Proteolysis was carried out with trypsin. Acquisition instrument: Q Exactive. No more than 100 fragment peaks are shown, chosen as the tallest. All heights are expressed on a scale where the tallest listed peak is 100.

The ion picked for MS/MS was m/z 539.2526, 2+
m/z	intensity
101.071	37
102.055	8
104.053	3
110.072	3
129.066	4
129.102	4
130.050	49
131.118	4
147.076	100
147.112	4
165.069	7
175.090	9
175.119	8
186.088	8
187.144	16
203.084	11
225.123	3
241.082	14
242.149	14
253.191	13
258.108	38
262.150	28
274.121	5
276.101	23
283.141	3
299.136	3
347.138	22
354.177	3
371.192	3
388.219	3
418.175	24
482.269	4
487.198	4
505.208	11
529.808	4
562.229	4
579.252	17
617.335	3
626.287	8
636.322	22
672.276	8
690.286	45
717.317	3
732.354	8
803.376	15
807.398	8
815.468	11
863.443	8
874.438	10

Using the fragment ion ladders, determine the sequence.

With m/z 539.2526 and charge 2+, the precursor has a neutral mass of 1076.491 Da.

The b series goes from the N-terminus, and its starting value is a proton (1.007):
b2 276.101: +275.094 = a gap that may be M(+15.99) + Q (this step gives no order)
b3 347.138: +71.037 = A
b4 418.175: +71.037 = A
b5 505.208: +87.033 = S
b6 562.229: +57.021 = G
b7 690.286: +128.057 = Q
b8 803.376: +113.090 = L/I
MH+ - H2O - last b ion: 256.11 = a mass that would fit Q + Q

Sequence with mass gaps: [275.094]AASGQL[256.11]. Each L may be isoleucine.

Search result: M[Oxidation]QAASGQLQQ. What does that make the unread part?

M[Oxidation]Q weighs 275.094, for the gap of 275.094.
QQ weighs 256.117, for the gap of 256.11.
Peptide mass: 1076.492 Da (calculated).

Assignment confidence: 0.99
Identified fragments:
147.076 y(1)
388.219 y(3)
276.101 b(2)
347.138 b(3)
418.175 b(4)
505.208 b(5)
562.229 b(6)
690.286 b(7)
803.376 b(8)
129.066 y(1)-H2O
130.050 y(1)-NH3
258.108 y(2)-NH3
371.192 y(3)-NH3
283.141 b(3)-CH4SO
354.177 b(4)-CH4SO
487.198 b(5)-H2O
626.287 b(7)-CH4SO
672.276 b(7)-H2O
186.088 internal GQ
242.149 internal QL
101.071 immonium Q
104.053 immonium M